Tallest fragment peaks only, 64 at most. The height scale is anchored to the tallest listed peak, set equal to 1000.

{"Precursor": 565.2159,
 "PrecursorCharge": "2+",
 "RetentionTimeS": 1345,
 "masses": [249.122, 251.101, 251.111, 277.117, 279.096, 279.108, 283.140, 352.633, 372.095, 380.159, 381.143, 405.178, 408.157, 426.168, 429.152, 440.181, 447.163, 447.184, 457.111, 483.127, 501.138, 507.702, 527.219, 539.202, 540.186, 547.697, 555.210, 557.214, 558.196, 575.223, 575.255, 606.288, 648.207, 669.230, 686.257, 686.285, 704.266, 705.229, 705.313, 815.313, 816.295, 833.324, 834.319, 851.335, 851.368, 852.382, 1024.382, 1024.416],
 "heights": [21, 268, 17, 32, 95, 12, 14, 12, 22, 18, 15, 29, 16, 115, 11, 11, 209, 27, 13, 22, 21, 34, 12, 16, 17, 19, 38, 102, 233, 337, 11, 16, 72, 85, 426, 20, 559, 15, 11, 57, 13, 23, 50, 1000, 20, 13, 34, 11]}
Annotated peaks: 249.122 internal-FE-CO, 251.101 a2+, 277.117 internal-FE, 279.096 b2+, 352.633 y5++, 372.095 internal-QY[Phospho], 405.178 internal-FEQ, 408.157 b3-H2O+, 426.168 b3+, 429.152 y3-H2O+, 440.181 internal-YFE, 447.163 y3+, 483.127 internal-EQY[Phospho]-H2O, 501.138 internal-EQY[Phospho], 507.702 y7++, 555.210 b4+, 557.214 y4-H2O+, 558.196 y4-NH3+, 575.223 y4+, 648.207 internal-FEQY[Phospho], 686.257 y5-H2O+, 704.266 y5+, 833.324 y6-H2O+, 851.335 y6+
Proposed peptide: DYFEQY[Phospho]GK
Estimated probability: 99%
Precursor error: +0.7 ppm
Matched intensity: 87%
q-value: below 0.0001
Stretches of unproven order: Y6-K8

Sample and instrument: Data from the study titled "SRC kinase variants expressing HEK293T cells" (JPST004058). Source species: Homo sapiens. Recorded for this sample: strain: HEK293T; material: cell lysate; extract: TiO2 phosphopeptide enrichment. Protein digestion was performed with trypsin.